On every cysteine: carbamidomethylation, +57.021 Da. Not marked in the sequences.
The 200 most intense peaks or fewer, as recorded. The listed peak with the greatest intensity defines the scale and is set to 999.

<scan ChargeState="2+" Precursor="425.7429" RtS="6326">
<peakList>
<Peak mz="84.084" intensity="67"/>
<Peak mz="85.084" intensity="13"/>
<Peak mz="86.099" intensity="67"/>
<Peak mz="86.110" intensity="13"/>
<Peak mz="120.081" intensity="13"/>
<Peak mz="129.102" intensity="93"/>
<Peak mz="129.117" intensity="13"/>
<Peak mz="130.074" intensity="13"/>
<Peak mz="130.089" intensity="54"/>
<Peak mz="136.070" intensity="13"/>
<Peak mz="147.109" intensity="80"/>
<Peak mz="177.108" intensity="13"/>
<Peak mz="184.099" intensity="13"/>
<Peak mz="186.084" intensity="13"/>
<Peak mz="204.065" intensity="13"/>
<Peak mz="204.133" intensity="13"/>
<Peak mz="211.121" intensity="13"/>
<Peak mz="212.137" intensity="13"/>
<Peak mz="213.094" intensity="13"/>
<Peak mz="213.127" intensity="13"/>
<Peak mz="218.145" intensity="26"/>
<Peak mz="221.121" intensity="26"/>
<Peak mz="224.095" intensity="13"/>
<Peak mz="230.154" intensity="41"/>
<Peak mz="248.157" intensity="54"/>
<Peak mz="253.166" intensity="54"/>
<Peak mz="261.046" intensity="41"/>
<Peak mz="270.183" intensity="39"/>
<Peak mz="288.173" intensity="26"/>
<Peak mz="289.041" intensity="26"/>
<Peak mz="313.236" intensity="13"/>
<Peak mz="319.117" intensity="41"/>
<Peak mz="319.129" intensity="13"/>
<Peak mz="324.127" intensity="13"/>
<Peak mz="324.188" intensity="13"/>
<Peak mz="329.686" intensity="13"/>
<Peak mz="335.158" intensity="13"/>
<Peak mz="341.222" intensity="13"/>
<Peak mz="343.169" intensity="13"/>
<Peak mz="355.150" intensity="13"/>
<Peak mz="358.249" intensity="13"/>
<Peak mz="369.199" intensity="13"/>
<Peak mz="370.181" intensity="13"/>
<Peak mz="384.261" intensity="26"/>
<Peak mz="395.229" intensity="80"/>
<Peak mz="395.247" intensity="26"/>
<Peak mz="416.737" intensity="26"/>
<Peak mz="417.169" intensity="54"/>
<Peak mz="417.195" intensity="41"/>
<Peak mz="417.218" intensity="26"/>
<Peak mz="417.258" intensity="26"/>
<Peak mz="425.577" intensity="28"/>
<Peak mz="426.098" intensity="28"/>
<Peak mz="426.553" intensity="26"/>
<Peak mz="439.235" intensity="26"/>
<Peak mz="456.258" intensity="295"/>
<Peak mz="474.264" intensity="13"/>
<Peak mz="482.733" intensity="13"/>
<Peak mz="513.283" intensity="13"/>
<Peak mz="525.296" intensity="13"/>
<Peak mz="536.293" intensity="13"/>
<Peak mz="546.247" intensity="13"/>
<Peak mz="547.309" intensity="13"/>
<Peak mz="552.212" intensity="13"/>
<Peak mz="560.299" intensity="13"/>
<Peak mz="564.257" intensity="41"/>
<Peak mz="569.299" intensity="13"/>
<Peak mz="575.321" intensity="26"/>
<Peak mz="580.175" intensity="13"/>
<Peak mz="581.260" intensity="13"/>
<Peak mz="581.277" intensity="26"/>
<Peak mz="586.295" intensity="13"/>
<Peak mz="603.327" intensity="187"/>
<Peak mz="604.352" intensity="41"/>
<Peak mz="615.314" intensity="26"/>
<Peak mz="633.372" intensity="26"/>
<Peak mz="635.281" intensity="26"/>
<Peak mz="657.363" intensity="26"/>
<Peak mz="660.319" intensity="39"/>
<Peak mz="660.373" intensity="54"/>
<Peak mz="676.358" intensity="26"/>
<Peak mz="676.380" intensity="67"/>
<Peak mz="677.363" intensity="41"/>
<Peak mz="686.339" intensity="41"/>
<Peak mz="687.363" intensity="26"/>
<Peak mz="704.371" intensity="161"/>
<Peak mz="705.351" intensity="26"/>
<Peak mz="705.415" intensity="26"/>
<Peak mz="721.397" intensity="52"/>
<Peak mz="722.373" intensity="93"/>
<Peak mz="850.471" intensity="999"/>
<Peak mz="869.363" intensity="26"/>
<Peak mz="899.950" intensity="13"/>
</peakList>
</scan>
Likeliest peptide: LRADFTK [confident, 98%]
Share of listed intensity explained: 63%
Protein's organism: Helicobacter pylori
Precursor neutral mass: 849.471 Da
Fragment assignments: 86.099 is imm. L/I | 120.081 is imm. F | 129.102 is y1-H2O | 130.089 is y1-NH3 | 147.109 is y1 | 230.154 is y2-H2O | 248.157 is y2 | 253.166 is b2-NH3 | 270.183 is b2 | 313.236 is a3 | 324.188 is b3-NH3 | 341.222 is b3 | 343.169 is internal RAD | 369.199 is y6++ | 395.229 is y3 | 416.737 is prec-H2O++ | 417.218 is prec-NH3++ | 439.235 is b4-NH3 | 456.258 is b4 | 564.257 is y5-NH3 | 575.321 is a5 | 581.277 is y5 | 586.295 is b5-NH3 | 603.327 is b5 | 676.380 is a6 | 686.339 is b6-H2O | 687.363 is b6-NH3 | 704.371 is b6 | 850.471 is prec

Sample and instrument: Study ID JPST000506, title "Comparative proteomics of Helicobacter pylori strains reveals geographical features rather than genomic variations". Sample details: organism: Helicobacter pylori. Proteins were proteolysed with trypsin.